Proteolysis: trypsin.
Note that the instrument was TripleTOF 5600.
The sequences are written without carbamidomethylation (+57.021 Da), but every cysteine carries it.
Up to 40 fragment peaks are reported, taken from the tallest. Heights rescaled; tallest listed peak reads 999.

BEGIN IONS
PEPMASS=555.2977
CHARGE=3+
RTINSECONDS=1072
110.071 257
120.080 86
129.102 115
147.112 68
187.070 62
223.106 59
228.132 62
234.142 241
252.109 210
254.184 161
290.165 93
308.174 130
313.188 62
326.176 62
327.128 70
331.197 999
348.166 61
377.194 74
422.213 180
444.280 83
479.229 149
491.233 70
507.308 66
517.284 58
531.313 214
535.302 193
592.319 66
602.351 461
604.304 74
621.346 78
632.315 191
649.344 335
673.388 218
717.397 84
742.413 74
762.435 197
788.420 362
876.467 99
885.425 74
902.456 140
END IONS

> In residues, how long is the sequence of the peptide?
Length: 16 residues.

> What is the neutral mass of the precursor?
1662.871 Da, the result of (m/z minus 1.00728) times 3.

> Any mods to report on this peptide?
Yes, it carries deamidation on N9.

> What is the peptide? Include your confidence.
1) GIHNLNLNN(deam)AASIPSK (95%)

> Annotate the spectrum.
110.071 = immonium H | 129.102 = y1-H2O | 147.112 = y1 | 187.070 = N(deam)A internal | 228.132 = NL internal | 234.142 = y2 | 252.109 = HN internal | 290.165 = b3-H2O | 308.174 = b3 | 313.188 = y3-H2O | 331.197 = y3 | 422.213 = b4 | 444.280 = y4 | 517.284 = b5-H2O | 531.313 = y5 | 535.302 = b5 | 602.351 = y6 | 621.346 = a6 | 632.315 = b6-NH3 | 649.344 = b6 | 673.388 = y7 | 762.435 = b7 | 788.420 = y8 | 876.467 = b8 | 885.425 = y9-NH3 | 902.456 = y9